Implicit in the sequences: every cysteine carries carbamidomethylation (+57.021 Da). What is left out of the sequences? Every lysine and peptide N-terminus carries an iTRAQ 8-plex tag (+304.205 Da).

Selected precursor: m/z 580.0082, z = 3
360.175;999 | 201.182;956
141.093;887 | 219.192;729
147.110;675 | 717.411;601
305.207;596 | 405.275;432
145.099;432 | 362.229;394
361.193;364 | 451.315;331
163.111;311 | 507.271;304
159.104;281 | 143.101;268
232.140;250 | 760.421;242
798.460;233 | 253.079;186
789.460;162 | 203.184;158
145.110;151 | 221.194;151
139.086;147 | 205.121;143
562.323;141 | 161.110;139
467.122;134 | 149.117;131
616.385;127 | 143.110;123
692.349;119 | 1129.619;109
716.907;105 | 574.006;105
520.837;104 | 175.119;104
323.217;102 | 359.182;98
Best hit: SDGQYKK
Match probability: 90%
Modifications: only the fixed ones
Elemental formula: C56[13C]21H128N19[15N]3O22
Calculated monoisotopic mass: 1737.0189 Da
Precursor mass error: -9.3 ppm
Explained intensity: 8%
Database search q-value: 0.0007
Taxon: Penaeus vannamei
Neutral mass: 1737.003 Da
Stretches of unproven order: S1-D2, G3-Q4, Y5-K6
Interpreted peaks: y1 = 451.32 | b2 = 507.27 | precursor-H2O+++ = 574.01 | y5++ = 616.39 | b4 = 692.35

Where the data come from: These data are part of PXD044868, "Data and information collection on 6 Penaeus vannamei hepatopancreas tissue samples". The sample derives from Penaeus vannamei. Sample details: material: hepatopancreas; treatment: white spot syndrome virus infection; time: 12 h post infection. For digestion, trypsin was used. Mass spectrometer: Q Exactive HF.